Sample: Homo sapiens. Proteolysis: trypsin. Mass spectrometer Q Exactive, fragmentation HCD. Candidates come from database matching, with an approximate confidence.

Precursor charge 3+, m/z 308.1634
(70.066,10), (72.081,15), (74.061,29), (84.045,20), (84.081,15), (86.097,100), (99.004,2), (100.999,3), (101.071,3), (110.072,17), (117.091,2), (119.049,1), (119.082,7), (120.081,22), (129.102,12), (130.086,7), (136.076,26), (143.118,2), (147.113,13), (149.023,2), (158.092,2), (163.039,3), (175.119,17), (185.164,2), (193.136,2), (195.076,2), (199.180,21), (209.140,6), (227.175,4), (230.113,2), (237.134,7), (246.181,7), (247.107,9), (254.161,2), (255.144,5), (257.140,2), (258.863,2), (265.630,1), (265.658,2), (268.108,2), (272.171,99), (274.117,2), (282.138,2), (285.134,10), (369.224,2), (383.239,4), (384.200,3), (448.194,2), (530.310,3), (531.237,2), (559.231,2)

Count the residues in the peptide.
A total of 7 residues.

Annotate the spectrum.
y1: 147.113
y1 2+: 74.061
y2: 246.181
y3: 383.239
y4: 530.310
y4 2+: 265.658
b2: 230.113
y1-H2O: 129.102
y1-NH3: 130.086
FHV internal: 384.200
V immonium: 72.081
Q-NH3 immonium: 84.045
K-NH3 immonium: 84.081
Q immonium: 101.071
H immonium: 110.072
F immonium: 120.081
Y immonium: 136.076

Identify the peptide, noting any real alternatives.
TQYFHVK
Est. probability: 0.99

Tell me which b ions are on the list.
b2.